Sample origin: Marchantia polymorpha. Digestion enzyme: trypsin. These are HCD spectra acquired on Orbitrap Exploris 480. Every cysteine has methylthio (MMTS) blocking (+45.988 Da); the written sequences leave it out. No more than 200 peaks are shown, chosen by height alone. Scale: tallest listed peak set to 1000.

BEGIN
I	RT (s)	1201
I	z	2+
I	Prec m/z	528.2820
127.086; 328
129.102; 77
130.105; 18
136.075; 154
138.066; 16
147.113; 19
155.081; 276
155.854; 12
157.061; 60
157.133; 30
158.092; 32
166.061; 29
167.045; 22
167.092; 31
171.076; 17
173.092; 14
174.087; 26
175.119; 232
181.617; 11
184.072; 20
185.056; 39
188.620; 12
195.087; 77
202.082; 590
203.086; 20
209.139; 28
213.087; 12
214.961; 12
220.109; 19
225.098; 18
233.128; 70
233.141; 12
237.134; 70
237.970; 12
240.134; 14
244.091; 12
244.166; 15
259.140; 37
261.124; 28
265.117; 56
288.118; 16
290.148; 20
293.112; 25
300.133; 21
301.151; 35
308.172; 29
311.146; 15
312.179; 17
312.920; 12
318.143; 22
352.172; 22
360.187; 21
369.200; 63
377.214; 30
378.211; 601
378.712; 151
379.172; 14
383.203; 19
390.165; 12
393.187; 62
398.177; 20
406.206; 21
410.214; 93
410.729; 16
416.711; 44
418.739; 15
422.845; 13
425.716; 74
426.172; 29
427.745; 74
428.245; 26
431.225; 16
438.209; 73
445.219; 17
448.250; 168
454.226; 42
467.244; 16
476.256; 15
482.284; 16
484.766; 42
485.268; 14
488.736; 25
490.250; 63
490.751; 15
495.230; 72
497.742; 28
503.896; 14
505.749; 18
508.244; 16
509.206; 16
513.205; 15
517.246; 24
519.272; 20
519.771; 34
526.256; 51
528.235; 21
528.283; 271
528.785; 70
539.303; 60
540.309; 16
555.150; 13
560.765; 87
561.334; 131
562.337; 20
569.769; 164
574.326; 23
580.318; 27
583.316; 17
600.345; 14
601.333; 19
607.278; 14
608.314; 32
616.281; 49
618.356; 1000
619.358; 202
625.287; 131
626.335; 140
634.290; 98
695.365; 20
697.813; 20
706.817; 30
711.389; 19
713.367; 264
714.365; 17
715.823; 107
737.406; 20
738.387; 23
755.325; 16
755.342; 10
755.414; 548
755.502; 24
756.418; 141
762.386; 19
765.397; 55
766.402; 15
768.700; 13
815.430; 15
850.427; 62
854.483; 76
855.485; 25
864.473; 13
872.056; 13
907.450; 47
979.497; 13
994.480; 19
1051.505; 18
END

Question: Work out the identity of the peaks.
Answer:
| m/z | ion |
|---|---|
| 175.12 | y1 +R |
| 377.21 | y3 +TT |
| 448.25 | y4 +A |
| 561.33 | y5 +I |
| 618.36 | y6 +G |
| 755.41 | y7 +H |
| 378.21 | y7^2 |
| 854.48 | y8 +V |
| 427.75 | y8^2 |
| 484.77 | y9^2 +N |
| 202.08 | b2 +SN |
| 301.15 | b3 +V |
| 438.21 | b4 +H |
| 495.23 | b5 +G |
| 608.31 | b6 +I |
| 158.09 | y1-NH3 |
| 259.14 | y2-NH3 |
| 360.19 | y3-NH3 |
| 431.23 | y4-NH3 |
| 600.35 | y6-H2O |
| 601.33 | y6-NH3 |
| 737.41 | y7-H2O |
| 738.39 | y7-NH3 |
| 418.74 | y8-H2O^2 |
| 476.26 | y9-NH3^2 |
| 184.07 | b2-H2O |
| 185.06 | b2-NH3 |
| 762.39 | b8-H2O |
| 174.09 | a2 |
| 410.21 | a4 |
| 580.32 | a6 |
| 519.27 | p-H2O^2 |
| 519.77 | p-NH3^2 |
| 528.28 | p^2 |
| 155.08 | int(AT-H2O) |
| 167.09 | int(HG-CO) |
| 173.09 | int(AT) |
| 195.09 | int(HG) |
| 209.14 | int(VH-CO) |
| 237.13 | int(VH) |
| 308.17 | int(HGI) |
| 203.09 | b2+i |
| 378.71 | y7^2+i |
| 428.25 | y8^2+i |
| 485.27 | y9^2+i |
| 528.79 | p^2+i |
| 562.34 | y5+i |
| 619.36 | y6+i |
| 756.42 | y7+i |
| 855.49 | y8+i |

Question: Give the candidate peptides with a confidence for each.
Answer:
  SNVHGIATTR - confident, 99%

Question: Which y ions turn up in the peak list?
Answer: y1, y3, y4, y5, y6, y7, y8 and y9.

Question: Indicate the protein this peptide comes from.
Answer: Uncharacterized protein (AXG93_3052s1140, A0A176WJ33), residues 81 to 90.